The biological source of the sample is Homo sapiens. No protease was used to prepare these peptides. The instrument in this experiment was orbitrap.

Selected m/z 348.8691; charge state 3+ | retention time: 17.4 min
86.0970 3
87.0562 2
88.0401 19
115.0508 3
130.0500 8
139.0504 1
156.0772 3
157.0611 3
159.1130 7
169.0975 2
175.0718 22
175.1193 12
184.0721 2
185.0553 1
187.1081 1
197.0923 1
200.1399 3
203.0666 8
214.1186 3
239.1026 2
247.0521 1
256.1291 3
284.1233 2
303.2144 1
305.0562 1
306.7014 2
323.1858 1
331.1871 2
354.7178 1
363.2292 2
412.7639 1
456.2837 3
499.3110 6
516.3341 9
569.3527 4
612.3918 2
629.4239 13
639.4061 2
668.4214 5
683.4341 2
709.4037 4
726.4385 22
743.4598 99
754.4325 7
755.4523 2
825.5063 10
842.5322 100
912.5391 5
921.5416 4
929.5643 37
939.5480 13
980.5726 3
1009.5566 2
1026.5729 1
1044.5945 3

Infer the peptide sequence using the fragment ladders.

The precursor ion (m/z 348.8691, charge 3+) has a neutral mass of 1043.585 Da.

y series read C-terminus first; origin at water plus a proton (19.018):
y1 175.1193: +156.1015 = R
y2 303.2144: +128.0951 = K
y4 516.3341: +213.1197 = a gap that could be G + R, or N + V
y5 629.4239: +113.0898 = L/I
y6 743.4598: +114.0359 = N
y7 842.5322: +99.0724 = V
y8 929.5643: +87.0321 = S
The whole peptide (MH+) lies 115.03 above the last y ion, matching D

Reading, N- to C-terminus: DSVNL[gap 213.1197]KR (unresolved stretches are given as masses). Each L may be isoleucine.

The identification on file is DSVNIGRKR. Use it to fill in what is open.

GR weighs 213.123, for the gap of 213.1197.
The whole peptide comes to 1043.584 Da, against 1043.585 measured.

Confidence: 0.99
Explained peaks: 86.0970 (Imm-L/I); 87.0562 (Imm-N); 88.0401 (a1+); 159.1130 (int SV-CO); 169.0975 (int SV-H2O); 175.0718 (a2+); 175.1193 (y1+); 185.0553 (b2-H2O+); 187.1081 (int SV); 203.0666 (b2+); 214.1186 (int VN); 284.1233 (b3-H2O+); 303.2144 (y2+); 306.7014 (y5-NH3++); 456.2837 (y8-H2O++); 499.3110 (y4-NH3+); 516.3341 (y4+); 612.3918 (y5-NH3+); 629.4239 (y5+); 726.4385 (y6-NH3+); 743.4598 (y6+); 825.5063 (y7-NH3+); 842.5322 (y7+); 912.5391 (y8-NH3+); 929.5643 (y8+); 1044.5945 (precursor+)